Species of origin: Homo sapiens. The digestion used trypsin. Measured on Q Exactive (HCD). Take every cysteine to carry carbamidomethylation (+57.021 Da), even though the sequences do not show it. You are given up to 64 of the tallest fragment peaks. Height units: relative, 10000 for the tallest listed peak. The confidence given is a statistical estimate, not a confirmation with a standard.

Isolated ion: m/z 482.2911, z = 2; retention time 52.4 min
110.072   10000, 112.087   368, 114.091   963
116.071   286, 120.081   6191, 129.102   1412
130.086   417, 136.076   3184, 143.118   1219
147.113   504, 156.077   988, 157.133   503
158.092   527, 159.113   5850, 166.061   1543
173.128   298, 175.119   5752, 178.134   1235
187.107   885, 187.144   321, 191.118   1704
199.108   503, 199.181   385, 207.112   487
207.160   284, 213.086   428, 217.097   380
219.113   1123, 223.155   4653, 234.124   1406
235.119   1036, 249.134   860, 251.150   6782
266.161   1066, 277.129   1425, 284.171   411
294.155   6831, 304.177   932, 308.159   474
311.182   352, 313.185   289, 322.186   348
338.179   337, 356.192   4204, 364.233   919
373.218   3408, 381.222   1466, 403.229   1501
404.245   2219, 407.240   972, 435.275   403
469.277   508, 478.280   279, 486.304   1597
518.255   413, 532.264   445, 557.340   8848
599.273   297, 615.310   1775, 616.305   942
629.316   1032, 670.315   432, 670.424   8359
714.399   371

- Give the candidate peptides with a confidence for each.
  [+43.0058]-LHLAIPTR, probable, 85%; something else, outside chance, 15%

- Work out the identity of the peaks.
  175.119	y1
373.218	y3
486.304	y4
557.340	y5
670.424	y6
404.245	y7²⁺
294.155	b2
407.240	b3
478.280	b4
158.092	y1-NH3
356.192	y3-NH3
469.277	y4-NH3
129.102	a1
266.161	a2
199.108	internal PT
223.155	internal HL-CO
251.150	internal HL
322.186	internal HLA
110.072	Imm-H
112.087	Imm-R-NH3

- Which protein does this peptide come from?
  GTP-binding protein 4 (GTPBP4, Q9BZE4), residues 360 to 367.

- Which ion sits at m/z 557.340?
  For m/z 557.340, the assignment is y5: the last 5 residues (AIPTR), charge 1+.

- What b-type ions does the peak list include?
  b2, b3 and b4.